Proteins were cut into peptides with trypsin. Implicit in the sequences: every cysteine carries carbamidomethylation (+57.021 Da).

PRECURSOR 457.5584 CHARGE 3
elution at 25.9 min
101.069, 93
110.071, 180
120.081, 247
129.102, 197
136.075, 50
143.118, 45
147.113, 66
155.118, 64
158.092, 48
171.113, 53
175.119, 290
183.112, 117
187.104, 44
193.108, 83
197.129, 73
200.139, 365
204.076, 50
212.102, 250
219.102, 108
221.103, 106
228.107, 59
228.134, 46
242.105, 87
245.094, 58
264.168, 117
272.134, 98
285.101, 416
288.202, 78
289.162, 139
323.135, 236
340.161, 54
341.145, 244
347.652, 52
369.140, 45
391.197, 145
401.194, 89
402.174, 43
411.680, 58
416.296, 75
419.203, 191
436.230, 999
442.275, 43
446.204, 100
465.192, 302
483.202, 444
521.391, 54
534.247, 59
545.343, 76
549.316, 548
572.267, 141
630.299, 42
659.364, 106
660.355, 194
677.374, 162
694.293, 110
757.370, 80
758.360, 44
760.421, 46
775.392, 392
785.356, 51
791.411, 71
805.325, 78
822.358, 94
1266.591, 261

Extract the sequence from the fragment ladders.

Neutral mass 1369.653 Da (precursor m/z 457.5584, 3+).

Start at 19.018 (water plus a proton) and follow the y series from the C-terminus:
y1 175.119: +156.101 = R
y2 289.162: +114.043 = N
y3 436.230: +147.068 = F
y4 549.316: +113.086 = L/I
y5 677.374: +128.058 = Q
y6 791.411: +114.037 = N
From the last y ion to the intact peptide (MH+): 579.25 = an open gap

The b ladder begins at 1.007 (a proton) and is read from the N-terminus:
b2 285.101: +284.094 = a mass that would fit H + M(+15.99)
b4 483.202: +198.101 = a mass that would fit P + T
b6 694.293: +211.091 = a mass that would fit N + P
b7 822.358: +128.065 = Q

b 483.202 plus y 791.411 differs from the neutral mass plus two protons by 97.05 = P

That gives [284.094][198.101]PNQLFNR; these steps do not settle the rest. Leu and Ile weigh the same, so both are written L.

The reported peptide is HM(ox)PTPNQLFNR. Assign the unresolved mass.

284.094 = HM(ox) (calculated 284.094)
198.101 = PT (calculated 198.100)
Calculated mass 1369.656 Da; observed 1369.653 Da.

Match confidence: confident, 99%
Labelled peaks: 110.071 imm H, 120.081 imm F, 158.092 y1-NH3+, 175.119 y1+, 212.102 internal-PN, 221.103 b2-CH4SO+, 242.105 b4++, 245.094 internal-M(ox)P, 272.134 y2-NH3+, 285.101 b2+, 289.162 y2+, 340.161 internal-PNQ, 347.652 b6++, 411.680 b7++, 419.203 y3-NH3+, 436.230 y3+, 465.192 b4-H2O+, 483.202 b4+, 549.316 y4+, 630.299 b6-CH4SO+, 660.355 y5-NH3+, 677.374 y5+, 694.293 b6+, 758.360 b7-CH4SO+, 791.411 y6+, 805.325 b7-NH3+, 822.358 b7+